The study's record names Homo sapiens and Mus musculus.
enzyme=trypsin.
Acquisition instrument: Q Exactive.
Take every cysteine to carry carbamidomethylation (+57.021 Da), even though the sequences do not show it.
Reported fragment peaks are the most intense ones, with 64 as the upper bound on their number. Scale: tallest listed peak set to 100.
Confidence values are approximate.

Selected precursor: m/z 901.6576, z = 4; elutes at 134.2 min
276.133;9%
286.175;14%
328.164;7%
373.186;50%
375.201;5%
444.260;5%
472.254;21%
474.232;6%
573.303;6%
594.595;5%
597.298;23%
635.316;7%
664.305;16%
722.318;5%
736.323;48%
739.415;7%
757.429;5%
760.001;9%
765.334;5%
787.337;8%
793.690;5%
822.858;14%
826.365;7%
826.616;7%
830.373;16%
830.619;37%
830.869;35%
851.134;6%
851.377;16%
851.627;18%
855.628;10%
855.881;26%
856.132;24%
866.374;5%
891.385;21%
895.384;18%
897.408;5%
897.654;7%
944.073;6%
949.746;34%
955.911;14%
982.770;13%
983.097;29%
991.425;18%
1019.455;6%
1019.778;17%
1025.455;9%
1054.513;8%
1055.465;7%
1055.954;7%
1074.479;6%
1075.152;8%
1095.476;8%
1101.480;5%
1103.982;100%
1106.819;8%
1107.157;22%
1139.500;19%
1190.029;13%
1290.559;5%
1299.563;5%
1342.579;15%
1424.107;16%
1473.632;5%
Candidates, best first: {"IATPFQVYSW(+31.99)TAPQAEHAMDCVRAEDAYTSR": "85%"}
Modifications: dioxidation on W10; Chemical formula: C156H231N43O52S2; Calculated monoisotopic mass: 3602.6195 Da; Bond coverage: 19 of 30; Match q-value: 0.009; Measured neutral mass: 3602.601 Da; Order not fixed by the main ion series: I1-A2, M19-D20, C21-D26, A27-R31
Peak assignments:
597.298  y5
664.305  y11++
787.337  y13++
822.858  y14++
891.385  y15++
594.595  y15+++
955.911  y16++
991.425  y17++
1055.465  y18++
1103.982  y19++
736.323  y19+++
1139.500  y20++
760.001  y20+++
1190.029  y21++
793.690  y21+++
866.374  y22+++
1342.579  y23++
895.384  y23+++
1424.107  y24++
949.746  y24+++
1473.632  y25++
982.770  y25+++
1025.455  y26+++
1074.479  y27+++
1106.819  y28+++
830.373  y28++++
855.628  y29++++
286.175  b3
757.429  b7
1095.476  y19-NH3++
1290.559  y22-NH3++
739.415  b7-H2O
897.408  precursor-NH3++++
276.133  internal FQ
373.186  internal PFQ
375.201  internal FQV
472.254  internal PFQV
474.232  internal TPFQ
635.316  internal PFQVY
830.619  y28++++ isotope
830.869  y28++++ 2nd isotope
855.881  y29++++ isotope
856.132  y29++++ 2nd isotope
897.654  precursor-NH3++++ isotope
983.097  y25+++ isotope
1107.157  y28+++ isotope